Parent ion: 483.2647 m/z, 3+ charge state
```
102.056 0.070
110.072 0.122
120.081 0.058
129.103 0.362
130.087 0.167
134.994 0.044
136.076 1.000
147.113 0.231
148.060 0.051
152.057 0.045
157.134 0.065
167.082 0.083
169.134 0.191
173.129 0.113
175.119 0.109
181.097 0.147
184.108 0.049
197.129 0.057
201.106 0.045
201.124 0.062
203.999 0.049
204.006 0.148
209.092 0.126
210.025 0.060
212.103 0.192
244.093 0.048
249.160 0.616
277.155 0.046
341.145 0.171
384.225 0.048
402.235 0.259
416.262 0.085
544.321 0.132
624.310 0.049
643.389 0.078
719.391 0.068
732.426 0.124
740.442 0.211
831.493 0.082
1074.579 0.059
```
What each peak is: y1 +K at 147.113 | y4 +PSA at 402.235 | y7 +TTK at 732.426 | y8 +V at 831.493 | y10 +NE at 1074.579 | b2 +YI at 277.155 | y1-H2O at 129.103 | y1-NH3 at 130.087 | y2-NH3 at 201.124 | y4-H2O at 384.225 | a2 at 249.160 | int(PN-CO) at 184.108 | int(PN) at 212.103 | int(NE) at 244.093 | int(PNE) at 341.145 | imm. E at 102.056 | imm. Y at 136.076
Peptide: YIPNEVTTKPSAK (prob. 99%)
Modified residues: none | Calculated mass: 1446.7718 Da | Bond coverage: 6 of 12 | Observed mass: 1446.772 Da | Stretches of unproven order: Y1-I2, N4-E5, T7-K9, P10-A12

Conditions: The digestion used trypsin. For these measurements the instrument was Q Exactive.